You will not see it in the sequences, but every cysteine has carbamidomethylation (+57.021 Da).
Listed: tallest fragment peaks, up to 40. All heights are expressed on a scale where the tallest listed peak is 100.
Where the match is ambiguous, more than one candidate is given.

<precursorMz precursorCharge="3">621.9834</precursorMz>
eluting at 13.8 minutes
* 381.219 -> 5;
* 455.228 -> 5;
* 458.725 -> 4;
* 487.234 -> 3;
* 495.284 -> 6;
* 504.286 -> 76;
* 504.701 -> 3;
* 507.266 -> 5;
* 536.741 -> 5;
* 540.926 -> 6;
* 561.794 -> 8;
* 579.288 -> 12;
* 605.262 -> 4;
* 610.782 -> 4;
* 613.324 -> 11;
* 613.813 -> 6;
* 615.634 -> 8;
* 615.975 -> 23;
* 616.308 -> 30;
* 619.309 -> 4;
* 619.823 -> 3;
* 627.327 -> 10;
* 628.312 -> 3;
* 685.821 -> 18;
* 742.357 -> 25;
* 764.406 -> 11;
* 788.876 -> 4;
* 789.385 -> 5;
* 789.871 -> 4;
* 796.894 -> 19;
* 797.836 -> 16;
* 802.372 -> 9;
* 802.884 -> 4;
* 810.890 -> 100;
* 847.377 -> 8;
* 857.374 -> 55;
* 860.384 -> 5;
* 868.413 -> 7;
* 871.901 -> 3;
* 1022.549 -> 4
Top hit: RQQVDDDLRDEIHPK
Reliability: fairly high
PTMs: none
Elemental formula: C77H126N26O28
Theoretical neutral mass: 1862.9235 Da
Mass error: +2.6 ppm
Matched intensity: 68%
Bond coverage: 6 of 14
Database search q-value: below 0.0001
Species: Myxococcus xanthus
Precursor neutral mass: 1862.928 Da
Order taken from the database: R1-D5, L8-E11, P14-K15
Ions assigned:
381.22	y3
504.29	y8(2+)
561.79	y9(2+)
619.31	y10(2+)
627.33	b5
742.36	b6
857.37	b7
685.82	b11(2+)
810.89	b13(2+)
495.28	y8-H2O(2+)
802.37	b13-NH3(2+)
615.98	p-H2O(3+)
616.31	p-NH3(3+)

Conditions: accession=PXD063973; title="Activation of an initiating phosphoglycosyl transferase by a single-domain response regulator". Sample organism: Myxococcus xanthus DK 1622. Experimental condition: strain: DK1622 background; material: cells. Enzyme: trypsin. How were the spectra acquired? On Orbitrap Exploris 480, using HCD.